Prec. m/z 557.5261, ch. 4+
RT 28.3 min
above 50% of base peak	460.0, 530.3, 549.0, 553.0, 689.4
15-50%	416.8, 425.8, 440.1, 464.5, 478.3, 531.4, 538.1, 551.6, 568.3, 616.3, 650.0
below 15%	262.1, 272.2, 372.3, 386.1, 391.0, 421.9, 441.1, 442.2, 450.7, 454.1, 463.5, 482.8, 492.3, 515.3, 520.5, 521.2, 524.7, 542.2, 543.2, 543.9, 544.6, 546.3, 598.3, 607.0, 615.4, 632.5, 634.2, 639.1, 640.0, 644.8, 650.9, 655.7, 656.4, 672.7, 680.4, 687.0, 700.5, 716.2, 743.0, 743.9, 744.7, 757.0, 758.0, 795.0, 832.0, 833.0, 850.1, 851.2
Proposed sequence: [TMT6plex]-QFEHLNHQNPNTFESR
Confidence: secure, 99%
Not ruled out: nothing close
Modified residues: a TMT 6/10/11-plex tag on the N-terminus
Formula: C94[13C]4H144N29[15N]O30
Precursor mass error: -0.7 ppm
Bond coverage: 10 of 15
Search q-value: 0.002
Neutral mass: 2226.075 Da
Peaks accounted for: {"262.1": "y(2)", "391.0": "y(3)", "538.1": "y(4)", "639.1": "y(5)", "850.1": "y(7)", "425.8": "y(7)++", "482.8": "y(8)++", "615.4": "y(10)++", "634.2": "b(3)", "568.3": "b(7)++", "632.5": "b(8)++", "421.9": "b(8)+++", "689.4": "b(9)++", "460.0": "b(9)+++", "492.3": "b(10)+++", "530.3": "b(11)+++", "521.2": "y(4)-NH3", "616.3": "b(3)-H2O", "553.0": "prec-H2O++++", "640.0": "y(5) isotope", "851.2": "y(7) isotope"}

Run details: Species of origin: Mus musculus. Digestion enzyme: trypsin. Peptides were fragmented with CID. Fragment m/z values are accurate only to about 0.5.